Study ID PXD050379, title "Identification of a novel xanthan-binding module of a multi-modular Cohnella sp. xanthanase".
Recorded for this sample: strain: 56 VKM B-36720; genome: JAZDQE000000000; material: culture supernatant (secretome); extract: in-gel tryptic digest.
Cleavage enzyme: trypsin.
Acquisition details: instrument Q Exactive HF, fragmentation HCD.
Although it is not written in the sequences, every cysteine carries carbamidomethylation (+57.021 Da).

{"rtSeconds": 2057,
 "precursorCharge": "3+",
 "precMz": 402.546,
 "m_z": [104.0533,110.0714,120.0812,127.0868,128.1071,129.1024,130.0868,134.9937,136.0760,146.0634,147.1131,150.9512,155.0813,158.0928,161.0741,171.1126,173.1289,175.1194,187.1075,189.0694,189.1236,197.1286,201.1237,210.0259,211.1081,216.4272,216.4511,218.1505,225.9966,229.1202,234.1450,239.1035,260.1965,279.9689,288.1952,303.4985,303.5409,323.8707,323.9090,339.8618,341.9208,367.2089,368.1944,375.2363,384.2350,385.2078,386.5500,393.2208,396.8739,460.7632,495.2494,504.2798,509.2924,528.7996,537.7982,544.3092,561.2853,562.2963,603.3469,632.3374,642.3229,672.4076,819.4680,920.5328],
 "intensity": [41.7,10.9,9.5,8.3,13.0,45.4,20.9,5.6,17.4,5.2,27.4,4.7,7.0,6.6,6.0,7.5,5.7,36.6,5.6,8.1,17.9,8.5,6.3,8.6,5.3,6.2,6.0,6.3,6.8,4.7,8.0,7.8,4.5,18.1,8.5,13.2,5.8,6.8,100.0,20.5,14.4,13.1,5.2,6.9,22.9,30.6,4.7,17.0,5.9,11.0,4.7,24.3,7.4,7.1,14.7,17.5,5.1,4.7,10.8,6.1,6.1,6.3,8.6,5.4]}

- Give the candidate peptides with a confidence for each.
  MGPTFKPNVSK 90%

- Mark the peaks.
  104.0533 (immonium M), 120.0812 (immonium F), 129.1024 (y1-H2O), 130.0868 (y1-NH3), 147.1131 (y1), 161.0741 (a2), 189.0694 (b2), 234.1450 (y2), 339.8618 (y9^3+), 396.8739 (precursor-NH3^3+), 460.7632 (y8^2+), 509.2924 (y9^2+), 528.7996 (y10-H2O^2+), 537.7982 (y10^2+), 544.3092 (y5), 672.4076 (y6), 819.4680 (y7), 920.5328 (y8)